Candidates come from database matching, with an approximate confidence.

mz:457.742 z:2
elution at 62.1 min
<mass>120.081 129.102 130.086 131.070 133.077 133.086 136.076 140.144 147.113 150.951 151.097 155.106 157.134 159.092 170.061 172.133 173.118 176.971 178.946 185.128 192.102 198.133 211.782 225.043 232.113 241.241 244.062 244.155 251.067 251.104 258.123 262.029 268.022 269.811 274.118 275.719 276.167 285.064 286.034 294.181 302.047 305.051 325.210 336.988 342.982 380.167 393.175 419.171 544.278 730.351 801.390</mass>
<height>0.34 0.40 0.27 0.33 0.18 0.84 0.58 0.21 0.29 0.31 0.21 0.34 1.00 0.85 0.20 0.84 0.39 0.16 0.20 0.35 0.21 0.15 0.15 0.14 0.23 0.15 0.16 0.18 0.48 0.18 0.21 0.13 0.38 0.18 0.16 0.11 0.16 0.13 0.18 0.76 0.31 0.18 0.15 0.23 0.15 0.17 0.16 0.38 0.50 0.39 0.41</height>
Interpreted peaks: 147.113 y1 +K, 294.181 y2 +F, 544.278 y4 +SY, 730.351 y5 +W, 801.390 y6 +A, 185.128 b2 +LA, 129.102 y1-H2O, 130.086 y1-NH3, 157.134 a2, 120.081 imm F, 136.076 imm Y, 159.092 imm W
Peptide matches: {"LAWSYFK": "high"}
Explained intensity: 39% | Cleavages seen: 5 of 6 | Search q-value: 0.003 | Species: Salpingoeca rosetta | Observed mass: 913.469 Da | Order taken from the database: S4-Y5

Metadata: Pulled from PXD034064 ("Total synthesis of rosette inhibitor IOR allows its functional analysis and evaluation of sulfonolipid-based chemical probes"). Proteins were subjected to digestion with trypsin.